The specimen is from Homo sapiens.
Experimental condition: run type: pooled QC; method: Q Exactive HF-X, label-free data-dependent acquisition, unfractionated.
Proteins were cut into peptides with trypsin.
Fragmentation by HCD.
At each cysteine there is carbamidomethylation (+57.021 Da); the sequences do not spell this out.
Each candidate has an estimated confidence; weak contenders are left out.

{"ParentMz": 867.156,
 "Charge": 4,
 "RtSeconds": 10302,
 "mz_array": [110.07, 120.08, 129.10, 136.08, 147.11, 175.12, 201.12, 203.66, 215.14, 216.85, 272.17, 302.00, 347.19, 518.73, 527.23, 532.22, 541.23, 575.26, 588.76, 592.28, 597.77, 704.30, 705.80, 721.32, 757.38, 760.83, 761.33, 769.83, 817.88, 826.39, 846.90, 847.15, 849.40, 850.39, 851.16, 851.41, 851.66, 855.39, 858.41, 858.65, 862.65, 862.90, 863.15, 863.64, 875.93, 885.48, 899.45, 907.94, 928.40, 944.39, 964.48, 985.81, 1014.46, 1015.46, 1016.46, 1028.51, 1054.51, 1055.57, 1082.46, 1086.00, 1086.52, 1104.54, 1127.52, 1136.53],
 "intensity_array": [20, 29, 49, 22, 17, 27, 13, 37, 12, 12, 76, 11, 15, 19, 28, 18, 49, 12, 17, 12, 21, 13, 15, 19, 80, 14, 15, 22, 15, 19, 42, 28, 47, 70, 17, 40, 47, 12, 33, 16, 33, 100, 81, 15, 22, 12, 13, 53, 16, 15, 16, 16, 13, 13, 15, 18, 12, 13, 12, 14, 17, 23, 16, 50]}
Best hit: EGSTHNW(kyn)QHITDQIGM(ox)FCFTGLKPEQVER
Estimated probability: 35%
Peak labels: 110.07: Imm-H, 120.08: Imm-F, 175.12: y1, 215.14: internal-IT, 532.22: b9-H2O²⁺, 541.23: b9²⁺, 588.76: b10-H2O²⁺, 597.77: b10²⁺, 705.80: b12²⁺, 757.38: y6, 760.83: b13-H2O²⁺, 761.33: b13-NH3²⁺, 769.83: b13²⁺, 826.39: b14²⁺, 851.16: precursor-CH4SO⁴⁺, 851.41: precursor-CH4SO⁴⁺ iso1, 851.66: precursor-CH4SO⁴⁺ iso2, 862.65: precursor-H2O⁴⁺, 862.90: precursor-NH3⁴⁺, 863.15: precursor-NH3⁴⁺ iso1, 875.93: y15-CH4SO²⁺, 885.48: y7, 907.94: y15²⁺, 928.40: b16²⁺, 944.39: b8, 964.48: y16²⁺, 1028.51: y17²⁺, 1055.57: y9, 1086.00: y18²⁺, 1104.54: y19-CH4SO²⁺, 1127.52: y19-H2O²⁺, 1136.53: y19²⁺